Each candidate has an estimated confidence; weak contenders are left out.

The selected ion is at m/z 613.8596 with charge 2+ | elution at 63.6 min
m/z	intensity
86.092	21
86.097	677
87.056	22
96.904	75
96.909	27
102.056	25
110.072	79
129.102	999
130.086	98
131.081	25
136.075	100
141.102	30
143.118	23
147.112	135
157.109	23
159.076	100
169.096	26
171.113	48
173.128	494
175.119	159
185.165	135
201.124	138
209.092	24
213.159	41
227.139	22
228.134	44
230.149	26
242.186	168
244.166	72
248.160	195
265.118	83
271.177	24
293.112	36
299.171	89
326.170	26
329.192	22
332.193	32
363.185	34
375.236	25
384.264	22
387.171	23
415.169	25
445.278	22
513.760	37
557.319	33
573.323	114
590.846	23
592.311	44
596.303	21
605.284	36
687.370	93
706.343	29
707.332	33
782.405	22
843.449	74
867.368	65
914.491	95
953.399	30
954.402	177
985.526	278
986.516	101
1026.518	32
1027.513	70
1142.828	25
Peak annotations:
| m/z | ion |
|---|---|
| 147.112 | y1 |
| 248.160 | y2 |
| 363.185 | y3 |
| 573.323 | y5 |
| 687.370 | y6 |
| 843.449 | y8 |
| 914.491 | y9 |
| 985.526 | y10 |
| 557.319 | y11++ |
| 242.186 | b2 |
| 384.264 | b4 |
| 129.102 | y1-H2O |
| 130.086 | y1-NH3 |
| 230.149 | y2-H2O |
| 228.134 | int AGV |
| 271.177 | int KAA |
| 299.171 | int AAGV |
| 326.170 | int PID |
| 86.097 | immonium L/I |
| 87.056 | immonium N |
Rank 1: LKAAGVNPIDTK
Confidence: confident, 99%
Modified residues: none
Chemical formula: C54H95N15O17
Precursor error: +1.3 ppm
Backbone bonds with an ion: 9 of 11
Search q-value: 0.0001
Neutral mass: 1225.705 Da

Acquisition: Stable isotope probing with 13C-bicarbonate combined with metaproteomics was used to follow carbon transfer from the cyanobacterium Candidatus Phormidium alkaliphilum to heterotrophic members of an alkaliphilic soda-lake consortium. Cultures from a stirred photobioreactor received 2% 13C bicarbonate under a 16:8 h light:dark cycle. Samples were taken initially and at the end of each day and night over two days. Sample conditions: organism: cyanobacterial consortium (Candidatus Phormidium alkaliphilum with heterotrophic bacteria); material: cell pellet; treatment: 13C-bicarbonate (2% 13C); setting: stirred photobioreactor, 16:8 h light:dark. Protease for the digest: trypsin. Mass spectrometer Q Exactive, fragmentation HCD.